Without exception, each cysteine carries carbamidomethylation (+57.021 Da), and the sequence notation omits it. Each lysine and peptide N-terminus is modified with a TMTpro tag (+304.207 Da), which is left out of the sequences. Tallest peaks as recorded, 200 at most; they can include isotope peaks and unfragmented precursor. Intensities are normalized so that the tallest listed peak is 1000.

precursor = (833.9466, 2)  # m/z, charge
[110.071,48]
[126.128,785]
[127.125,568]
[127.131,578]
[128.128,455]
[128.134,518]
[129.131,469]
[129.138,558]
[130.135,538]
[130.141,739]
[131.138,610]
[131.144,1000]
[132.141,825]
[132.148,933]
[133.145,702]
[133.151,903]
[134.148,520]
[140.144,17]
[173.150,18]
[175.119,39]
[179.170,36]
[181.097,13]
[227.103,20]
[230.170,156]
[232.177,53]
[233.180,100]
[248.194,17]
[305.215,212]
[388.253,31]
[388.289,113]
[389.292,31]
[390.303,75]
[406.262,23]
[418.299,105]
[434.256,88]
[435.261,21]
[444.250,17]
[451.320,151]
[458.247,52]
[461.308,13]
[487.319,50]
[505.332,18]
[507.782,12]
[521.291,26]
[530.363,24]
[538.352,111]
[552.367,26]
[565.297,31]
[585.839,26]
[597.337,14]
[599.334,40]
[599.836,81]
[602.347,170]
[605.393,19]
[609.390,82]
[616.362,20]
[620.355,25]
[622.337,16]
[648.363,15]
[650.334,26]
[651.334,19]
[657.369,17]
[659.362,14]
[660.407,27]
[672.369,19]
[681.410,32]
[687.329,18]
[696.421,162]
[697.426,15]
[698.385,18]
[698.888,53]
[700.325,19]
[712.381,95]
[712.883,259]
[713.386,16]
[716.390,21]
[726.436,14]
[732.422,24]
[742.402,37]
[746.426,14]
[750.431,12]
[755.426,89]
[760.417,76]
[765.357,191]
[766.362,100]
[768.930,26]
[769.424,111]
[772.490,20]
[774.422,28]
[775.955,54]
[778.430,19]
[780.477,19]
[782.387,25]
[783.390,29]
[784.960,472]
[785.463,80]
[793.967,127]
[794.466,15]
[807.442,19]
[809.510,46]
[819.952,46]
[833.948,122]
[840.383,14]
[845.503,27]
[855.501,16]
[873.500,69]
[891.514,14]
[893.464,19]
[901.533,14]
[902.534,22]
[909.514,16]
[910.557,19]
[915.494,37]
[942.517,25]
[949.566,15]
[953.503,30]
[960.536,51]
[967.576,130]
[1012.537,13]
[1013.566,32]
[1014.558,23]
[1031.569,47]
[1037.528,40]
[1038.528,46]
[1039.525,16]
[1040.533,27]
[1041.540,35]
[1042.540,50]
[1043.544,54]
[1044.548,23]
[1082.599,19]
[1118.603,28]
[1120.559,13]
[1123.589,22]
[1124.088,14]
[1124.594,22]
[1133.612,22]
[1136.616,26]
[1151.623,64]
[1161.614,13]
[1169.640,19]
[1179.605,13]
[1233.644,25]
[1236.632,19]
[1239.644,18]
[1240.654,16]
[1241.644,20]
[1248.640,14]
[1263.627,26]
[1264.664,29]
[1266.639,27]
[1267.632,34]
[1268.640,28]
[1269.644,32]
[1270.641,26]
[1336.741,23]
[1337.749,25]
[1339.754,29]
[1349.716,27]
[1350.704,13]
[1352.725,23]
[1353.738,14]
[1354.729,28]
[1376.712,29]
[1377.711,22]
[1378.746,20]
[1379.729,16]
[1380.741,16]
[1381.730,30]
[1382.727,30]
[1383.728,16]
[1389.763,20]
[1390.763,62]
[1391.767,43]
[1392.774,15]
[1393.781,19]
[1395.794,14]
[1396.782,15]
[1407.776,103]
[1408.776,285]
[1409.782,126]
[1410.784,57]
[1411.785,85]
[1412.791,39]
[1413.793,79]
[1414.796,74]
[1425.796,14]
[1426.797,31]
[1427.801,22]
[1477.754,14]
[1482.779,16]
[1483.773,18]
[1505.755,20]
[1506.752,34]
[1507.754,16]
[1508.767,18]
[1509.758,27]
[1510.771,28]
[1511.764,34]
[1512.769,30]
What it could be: {"IS(ph)DGTISASK": "confident"}
Modified residues: phosphorylation on S2; Cleavages seen: 9 of 9; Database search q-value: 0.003; Protein match: Formin-binding protein 1-like (FNBP1L, Q5T0N5); Organism: Homo sapiens; Order taken from the database: none
Assigned peaks:
451.32 y1
538.35 y2
609.39 y3
696.42 y4
809.51 y5
910.56 y6
967.58 y7
1082.60 y8
418.30 b1
700.33 b3
949.57 y7-H2O
1151.62 y9-H3PO4
487.32 b2-H3PO4
602.35 b3-H3PO4
659.36 b4-H3PO4
760.42 b5-H3PO4
840.38 b5-H2O
873.50 b6-H3PO4
960.54 b7-H3PO4
1031.57 b8-H3PO4
1118.60 b9-H3PO4
390.30 a1
784.96 p-H3PO4++
833.95 p++
305.22 intact tag
126.13 reporter
127.13 reporter
127.13 reporter
128.13 reporter
128.13 reporter
129.13 reporter
129.14 reporter
130.14 reporter
130.14 reporter
131.14 reporter
131.14 reporter
132.14 reporter
132.15 reporter
133.15 reporter
133.15 reporter
134.15 reporter
697.43 y4 M+1
785.46 p-H3PO4++ M+1

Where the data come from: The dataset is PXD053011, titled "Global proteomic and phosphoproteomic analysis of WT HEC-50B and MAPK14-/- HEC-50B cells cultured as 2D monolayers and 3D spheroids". The sample is from Homo sapiens. The sample: strain: HEC-50B; material: cells; time: 12 days culture; extract: phosphopeptides (Fe-NTA enrichment); mixed conditions: wild type and MAPK14 knockout, 2D monolayer and 3D spheroid; fraction: 1. Protein digestion was performed with trypsin. Precursors were fragmented using HCD; instrument: Orbitrap Exploris 480.